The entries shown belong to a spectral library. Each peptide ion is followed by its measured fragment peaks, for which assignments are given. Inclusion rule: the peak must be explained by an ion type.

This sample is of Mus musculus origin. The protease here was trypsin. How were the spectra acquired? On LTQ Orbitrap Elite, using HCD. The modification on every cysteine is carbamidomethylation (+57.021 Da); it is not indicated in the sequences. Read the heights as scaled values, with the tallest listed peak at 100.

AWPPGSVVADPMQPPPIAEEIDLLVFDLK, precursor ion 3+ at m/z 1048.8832
120.081 : 7 (Imm-F);
129.102 : 8 (y1-H2O);
147.113 : 6 (y1);
159.091 : 5 (Imm-W);
258.124 : 9 (b2);
260.197 : 10 (y2);
357.159 : 12 (int PMQ);
375.225 : 4 (y3);
405.251 : 7 (int PPPI);
438.234 : 5 (int PPGSV);
476.287 : 6 (int PPPIA);
522.292 : 9 (y4);
537.303 : 11 (int PPGSVV);
621.357 : 6 (y5);
695.351 : 6 (b7);
794.418 : 6 (b8);
807.951 : 7 (y14++);
856.477 : 30 (y15++);
865.450 : 7 (b9);
905.004 : 100 (y16++);
960.516 : 4 (y17-NH3++);
980.484 : 5 (b10);
1187.645 : 4 (y10-NH3);
1204.662 : 5 (y10);
1333.718 : 7 (y11);
1336.636 : 16 (b13);
1404.744 : 7 (y12);
1614.891 : 10 (y14);
1711.939 : 9 (y15);
1808.992 : 13 (y16)
Reliability: confident, 99%